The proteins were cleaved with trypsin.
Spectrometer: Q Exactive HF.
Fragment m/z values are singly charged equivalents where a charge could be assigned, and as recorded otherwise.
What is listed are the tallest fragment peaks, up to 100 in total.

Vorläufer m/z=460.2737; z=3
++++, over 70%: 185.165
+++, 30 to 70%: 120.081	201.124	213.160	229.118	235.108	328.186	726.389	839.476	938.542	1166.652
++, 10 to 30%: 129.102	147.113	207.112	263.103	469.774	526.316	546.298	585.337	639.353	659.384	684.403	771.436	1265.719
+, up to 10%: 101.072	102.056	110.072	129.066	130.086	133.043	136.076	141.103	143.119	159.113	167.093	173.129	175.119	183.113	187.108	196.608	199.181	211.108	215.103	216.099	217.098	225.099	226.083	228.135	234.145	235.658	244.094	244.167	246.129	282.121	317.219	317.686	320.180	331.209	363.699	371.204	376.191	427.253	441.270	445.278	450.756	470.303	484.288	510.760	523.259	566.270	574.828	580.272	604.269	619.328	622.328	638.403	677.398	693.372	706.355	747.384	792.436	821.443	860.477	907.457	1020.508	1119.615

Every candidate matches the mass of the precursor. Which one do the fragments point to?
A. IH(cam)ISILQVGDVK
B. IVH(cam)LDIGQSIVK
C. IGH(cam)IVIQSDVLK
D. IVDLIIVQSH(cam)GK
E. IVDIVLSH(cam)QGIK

Option E.

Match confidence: 90%
Peak identities: y1 147.113; y3 317.219; y3++ 159.113; y4 445.278; y5 639.353; y5++ 320.180; y6 726.389; y6++ 363.699; y7 839.476; y8 938.542; y8++ 469.774; y9++ 526.316; y10 1166.652; y11 1265.719; b2 213.160; b3 328.186; b4 441.270; b10 1119.615; y1-H2O 129.102; y1-NH3 130.086; y5-NH3 622.328; y10-H2O++ 574.828; a2 185.165; internal-LS-CO 173.129; internal-LS-H2O 183.113; internal-VD-CO 187.108; internal-LS 201.124; internal-VD 215.103; internal-DI 229.118; internal-SH(cam) 282.121; internal-VDIV 427.253; internal-LSH(cam)Q 523.259; immonium Q 101.072; immonium H 110.072